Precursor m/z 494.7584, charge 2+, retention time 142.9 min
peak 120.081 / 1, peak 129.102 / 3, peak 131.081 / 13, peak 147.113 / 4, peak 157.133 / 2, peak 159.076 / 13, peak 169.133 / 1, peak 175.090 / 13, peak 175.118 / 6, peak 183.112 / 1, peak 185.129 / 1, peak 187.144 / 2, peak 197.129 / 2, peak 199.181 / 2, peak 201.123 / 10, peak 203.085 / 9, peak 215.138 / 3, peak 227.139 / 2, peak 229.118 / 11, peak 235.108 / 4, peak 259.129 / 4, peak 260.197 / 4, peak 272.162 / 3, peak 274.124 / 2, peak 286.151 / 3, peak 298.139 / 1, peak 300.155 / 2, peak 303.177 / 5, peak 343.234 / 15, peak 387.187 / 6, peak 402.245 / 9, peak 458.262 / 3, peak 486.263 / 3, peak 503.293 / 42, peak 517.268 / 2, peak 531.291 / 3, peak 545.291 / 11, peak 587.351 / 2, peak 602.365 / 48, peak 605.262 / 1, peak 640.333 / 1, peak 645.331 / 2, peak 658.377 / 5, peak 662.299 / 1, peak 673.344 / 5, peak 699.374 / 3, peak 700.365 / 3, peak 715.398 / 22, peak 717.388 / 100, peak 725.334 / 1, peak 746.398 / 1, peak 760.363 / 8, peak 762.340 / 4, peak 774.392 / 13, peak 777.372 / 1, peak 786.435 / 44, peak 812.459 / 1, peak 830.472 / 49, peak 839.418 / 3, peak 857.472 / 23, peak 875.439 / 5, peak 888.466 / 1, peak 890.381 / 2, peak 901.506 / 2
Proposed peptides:
- MAAGISDPVK - 0.99
Mods: none
Chemical formula: C42H73N11O14S
Calculated mass: 987.5059 Da
Error: -3.7 ppm
Intensity explained: 27%
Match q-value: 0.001
Termini: one end was not made by the enzyme
Interpreted peaks: 786.435: y8; 857.472: y9; 715.398: y7; 343.234: y3; 175.090: a2; 545.291: y5; 203.085: b2; 658.377: y6; 147.113: y1; 458.262: y4; 129.102: y1-18; 274.124: b3; 725.334: b8-18

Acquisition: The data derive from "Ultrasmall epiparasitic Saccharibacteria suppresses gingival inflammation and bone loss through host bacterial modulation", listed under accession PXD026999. The sample analysed here came from Schaalia odontolytica. Protein digestion was performed with trypsin. The mass spectrometer used for acquisition was Orbitrap Fusion.